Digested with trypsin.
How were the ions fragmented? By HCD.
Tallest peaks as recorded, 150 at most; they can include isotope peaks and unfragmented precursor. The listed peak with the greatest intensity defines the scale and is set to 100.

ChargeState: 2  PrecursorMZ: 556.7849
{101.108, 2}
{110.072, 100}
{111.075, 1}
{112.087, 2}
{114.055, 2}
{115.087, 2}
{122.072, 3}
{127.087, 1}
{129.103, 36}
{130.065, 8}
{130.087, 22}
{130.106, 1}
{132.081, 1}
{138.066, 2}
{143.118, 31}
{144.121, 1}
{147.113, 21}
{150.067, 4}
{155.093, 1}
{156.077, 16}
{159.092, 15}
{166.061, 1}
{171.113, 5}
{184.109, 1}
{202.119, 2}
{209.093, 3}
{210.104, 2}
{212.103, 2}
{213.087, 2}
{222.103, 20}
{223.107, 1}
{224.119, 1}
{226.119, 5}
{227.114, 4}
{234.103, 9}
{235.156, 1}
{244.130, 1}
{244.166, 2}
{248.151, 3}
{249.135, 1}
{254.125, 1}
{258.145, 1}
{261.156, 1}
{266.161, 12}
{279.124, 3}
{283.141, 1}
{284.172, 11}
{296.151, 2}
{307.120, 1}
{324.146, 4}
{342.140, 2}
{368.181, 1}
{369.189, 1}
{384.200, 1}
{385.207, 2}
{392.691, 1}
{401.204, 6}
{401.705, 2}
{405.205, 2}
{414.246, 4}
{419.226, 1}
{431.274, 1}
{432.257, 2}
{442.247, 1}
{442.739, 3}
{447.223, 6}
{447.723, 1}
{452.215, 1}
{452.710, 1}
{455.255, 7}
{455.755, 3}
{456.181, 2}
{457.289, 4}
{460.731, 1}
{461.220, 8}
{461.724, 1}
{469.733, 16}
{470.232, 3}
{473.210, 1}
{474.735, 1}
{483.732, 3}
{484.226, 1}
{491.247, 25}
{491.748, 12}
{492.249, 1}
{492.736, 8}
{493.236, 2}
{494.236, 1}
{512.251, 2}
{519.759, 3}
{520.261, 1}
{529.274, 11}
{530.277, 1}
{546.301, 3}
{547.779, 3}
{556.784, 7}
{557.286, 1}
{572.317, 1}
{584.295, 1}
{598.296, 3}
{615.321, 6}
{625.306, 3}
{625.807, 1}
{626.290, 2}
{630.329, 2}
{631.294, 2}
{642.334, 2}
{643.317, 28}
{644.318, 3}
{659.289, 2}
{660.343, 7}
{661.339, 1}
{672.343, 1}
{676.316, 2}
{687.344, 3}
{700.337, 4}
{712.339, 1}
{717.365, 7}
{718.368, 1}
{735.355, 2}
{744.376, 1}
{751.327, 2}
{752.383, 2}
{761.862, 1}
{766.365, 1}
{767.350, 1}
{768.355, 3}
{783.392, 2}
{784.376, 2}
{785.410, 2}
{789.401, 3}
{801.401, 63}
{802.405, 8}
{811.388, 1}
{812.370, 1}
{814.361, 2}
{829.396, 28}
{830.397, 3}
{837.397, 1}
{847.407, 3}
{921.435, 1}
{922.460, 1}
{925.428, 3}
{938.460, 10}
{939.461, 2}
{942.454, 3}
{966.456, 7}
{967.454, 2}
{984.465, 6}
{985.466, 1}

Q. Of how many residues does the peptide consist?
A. Length: 9 residues.

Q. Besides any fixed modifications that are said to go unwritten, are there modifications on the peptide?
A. No modifications to list.

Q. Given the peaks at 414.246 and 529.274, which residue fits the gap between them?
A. Between the peaks lies a gap of 115.028, matching aspartate (D), for which the residue mass is 115.027.

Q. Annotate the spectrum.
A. 101.108 K immonium; 110.072 H immonium; 111.075 H immonium isotope; 112.087 R-NH3 immonium; 129.103 y1-H2O; 130.087 y1-NH3; 130.106 y1-H2O isotope; 143.118 a2; 144.121 a2 isotope; 147.113 y1; 159.092 W immonium; 171.113 b2; 258.145 b3; 266.161 y2-H2O; 284.172 y2; 296.151 int WH-CO; 324.146 int WH; 414.246 b4; 473.210 int SRDN; 483.732 b8++; 512.251 b5-NH3; 519.759 y8-NH3++; 520.261 y8-NH3++ isotope; 529.274 b5; 530.277 b5 isotope; 547.779 precursor-H2O++; 556.784 precursor++; 557.286 precursor++ isotope; 584.295 y4; 615.321 a6; 625.306 b6-H2O; 626.290 b6-NH3; 643.317 b6; 644.318 b6 isotope; 801.401 a7; 802.405 a7 isotope; 811.388 b7-H2O; 812.370 b7-NH3; 829.396 b7; 830.397 b7 isotope; 925.428 y7-NH3; 938.460 a8; 939.461 a8 isotope; 942.454 y7; 966.456 b8; 967.454 b8 isotope

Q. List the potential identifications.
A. GISRDNWHK - high, 99%

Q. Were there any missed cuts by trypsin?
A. The enzyme failed to cut after R4, giving a count of 1.

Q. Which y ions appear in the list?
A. y1, y2, y4 and y7.

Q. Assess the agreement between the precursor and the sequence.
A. The calculated m/z is 556.7834, so the error is +2.7 ppm.

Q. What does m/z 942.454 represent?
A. The signal at m/z 942.454 is annotated y7: the last 7 residues (SRDNWHK), charge 1+.